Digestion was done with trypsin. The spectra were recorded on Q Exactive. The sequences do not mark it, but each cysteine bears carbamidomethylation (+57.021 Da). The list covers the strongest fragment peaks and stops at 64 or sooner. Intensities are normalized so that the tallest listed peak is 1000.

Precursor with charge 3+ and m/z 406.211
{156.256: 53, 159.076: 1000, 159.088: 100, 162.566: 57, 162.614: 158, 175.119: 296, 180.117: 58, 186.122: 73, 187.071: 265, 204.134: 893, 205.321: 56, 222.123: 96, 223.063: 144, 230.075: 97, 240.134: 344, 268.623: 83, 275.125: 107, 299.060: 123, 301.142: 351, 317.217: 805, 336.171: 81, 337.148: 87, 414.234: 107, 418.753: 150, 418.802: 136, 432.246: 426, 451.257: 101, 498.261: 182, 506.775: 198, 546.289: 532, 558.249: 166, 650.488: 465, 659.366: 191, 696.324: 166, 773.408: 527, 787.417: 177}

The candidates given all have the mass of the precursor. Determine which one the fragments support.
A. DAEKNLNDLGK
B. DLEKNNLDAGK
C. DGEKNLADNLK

Best fit: A

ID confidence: almost certain, 99%
Labelled peaks:
159.076 a(2)
186.122 y(2)-H2O
187.071 b(2)
204.134 y(2)
230.075 internal ND
317.217 y(3)
336.171 b(6)++
414.234 y(4)-H2O
432.246 y(4)
451.257 y(8)++
506.775 y(9)-H2O++
546.289 y(5)
558.249 b(5)
659.366 y(6)
773.408 y(7)